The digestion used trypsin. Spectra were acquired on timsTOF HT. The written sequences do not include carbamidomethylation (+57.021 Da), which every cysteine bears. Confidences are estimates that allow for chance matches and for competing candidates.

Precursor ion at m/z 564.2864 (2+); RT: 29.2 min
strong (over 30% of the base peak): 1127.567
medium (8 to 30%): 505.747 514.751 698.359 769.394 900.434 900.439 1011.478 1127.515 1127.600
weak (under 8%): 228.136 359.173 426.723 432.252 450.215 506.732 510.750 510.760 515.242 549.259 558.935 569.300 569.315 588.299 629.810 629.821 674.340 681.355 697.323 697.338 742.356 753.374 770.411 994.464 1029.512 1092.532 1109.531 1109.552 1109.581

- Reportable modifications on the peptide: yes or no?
  Negative.

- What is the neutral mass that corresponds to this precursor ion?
  First m/z − 1.00728, then × 2: 1126.558 Da.

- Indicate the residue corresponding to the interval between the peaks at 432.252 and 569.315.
  For a gap of 137.063, the match is histidine (H), with residue mass 137.059.

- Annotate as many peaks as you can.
  - 432.252: y4
- 569.315: y5
- 698.359: y6
- 769.394: y7
- 900.434: y8
- 514.751: y9²⁺
- 228.136: b2
- 359.173: b3
- 1011.478: y9-NH3
- 505.747: y9-H2O²⁺
- 1127.567: parent

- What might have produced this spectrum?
  1. VQMAEHSGLR, 0.99